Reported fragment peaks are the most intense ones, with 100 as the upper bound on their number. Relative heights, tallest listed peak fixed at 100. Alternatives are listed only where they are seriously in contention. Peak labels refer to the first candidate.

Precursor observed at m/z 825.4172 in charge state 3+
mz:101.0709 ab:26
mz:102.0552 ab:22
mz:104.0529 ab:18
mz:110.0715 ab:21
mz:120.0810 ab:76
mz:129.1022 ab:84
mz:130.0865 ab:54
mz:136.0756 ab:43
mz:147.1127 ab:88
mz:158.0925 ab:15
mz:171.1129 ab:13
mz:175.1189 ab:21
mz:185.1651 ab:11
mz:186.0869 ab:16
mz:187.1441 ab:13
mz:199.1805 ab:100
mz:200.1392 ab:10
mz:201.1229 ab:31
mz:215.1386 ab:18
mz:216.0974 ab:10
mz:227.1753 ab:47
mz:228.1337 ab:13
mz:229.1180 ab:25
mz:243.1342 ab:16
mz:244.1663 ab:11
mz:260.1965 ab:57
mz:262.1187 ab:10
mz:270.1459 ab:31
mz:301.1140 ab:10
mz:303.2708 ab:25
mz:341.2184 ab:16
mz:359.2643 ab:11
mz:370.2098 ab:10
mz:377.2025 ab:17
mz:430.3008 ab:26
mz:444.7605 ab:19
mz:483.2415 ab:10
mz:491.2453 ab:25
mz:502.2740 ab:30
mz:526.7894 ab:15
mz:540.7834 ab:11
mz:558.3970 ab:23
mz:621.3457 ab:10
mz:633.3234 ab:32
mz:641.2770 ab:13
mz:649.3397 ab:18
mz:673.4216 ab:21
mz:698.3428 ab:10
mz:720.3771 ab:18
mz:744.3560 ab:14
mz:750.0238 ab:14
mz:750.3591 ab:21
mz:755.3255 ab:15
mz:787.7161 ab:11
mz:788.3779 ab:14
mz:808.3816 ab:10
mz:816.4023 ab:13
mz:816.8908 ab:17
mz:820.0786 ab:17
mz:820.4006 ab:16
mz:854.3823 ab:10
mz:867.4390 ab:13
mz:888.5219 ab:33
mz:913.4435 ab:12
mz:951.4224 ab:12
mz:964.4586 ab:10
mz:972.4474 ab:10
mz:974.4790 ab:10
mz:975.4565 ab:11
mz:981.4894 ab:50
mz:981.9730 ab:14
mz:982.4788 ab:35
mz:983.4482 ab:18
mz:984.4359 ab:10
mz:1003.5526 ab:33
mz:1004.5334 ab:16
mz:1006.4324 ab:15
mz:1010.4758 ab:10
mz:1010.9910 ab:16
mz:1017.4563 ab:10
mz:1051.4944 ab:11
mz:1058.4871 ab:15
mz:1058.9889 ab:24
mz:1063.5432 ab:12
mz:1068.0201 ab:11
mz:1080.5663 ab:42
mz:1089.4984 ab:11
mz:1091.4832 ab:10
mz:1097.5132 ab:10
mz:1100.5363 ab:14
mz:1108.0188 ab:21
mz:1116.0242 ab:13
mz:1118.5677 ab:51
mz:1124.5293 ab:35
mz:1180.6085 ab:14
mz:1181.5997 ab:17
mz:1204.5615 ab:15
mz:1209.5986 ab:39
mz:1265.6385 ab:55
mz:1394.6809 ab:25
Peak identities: 147.1127 y1 +K; 260.1965 y2 +L; 359.2643 y3 +V; 430.3008 y4 +A; 558.3970 y5 +K; 673.4216 y6 +D; 888.5219 y8 +SQ; 444.7605 y8^2; 1003.5526 y9 +D; 502.2740 y9^2; 1118.5677 y10 +D; 1265.6385 y11 +F; 633.3234 y11^2; 1394.6809 y12 +E; 913.4435 y16^2; 981.9730 y17^2 +H; 1124.5293 y20^2 +NNG; 750.0238 y20^3; 787.7161 y21^3 +L; 227.1753 b2 +IL; 341.2184 b3 +N; 649.3397 b6 +NGH; 720.3771 b7 +A; 867.4390 b8 +F; 981.4894 b9 +N; 491.2453 b9^2; 1080.5663 b10 +V; 540.7834 b10^2; 1209.5986 b11 +E; 1058.4871 b19^2; 1108.0188 b20^2 +V; 129.1022 y1-18; 130.0865 y1-17; 1058.9889 y19-17^2; 1116.0242 y20-17^2; 964.4586 b9-17; 1063.5432 b10-17; 199.1805 a2; 621.3457 a6; 1181.5997 a11; 171.1129 internal AV; 200.1392 internal KA; 201.1229 internal VE-28; 216.0974 internal SQ; 228.1337 internal LN; 229.1180 internal VE; 262.1187 internal FN; 101.0709 immonium Q; 102.0552 immonium E; 110.0715 immonium H; 120.0810 immonium F; 750.3591 y20^3 isotope
Ranked matches:
1. ILNNGHAFNVEFDDSQDKAVLK (almost certain, 99%)
Mods: none
Monoisotopic mass: 2473.2238 Da
Precursor error: +2.4 ppm
Protein's organism: Homo sapiens
Precursor neutral mass: 2473.230 Da

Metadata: Sample: Homo sapiens. Recorded for this sample: material: brain tissue; clinical group: idiopathic Parkinson's disease. The digestion used trypsin. Instrument and fragmentation method: Q Exactive HF, HCD.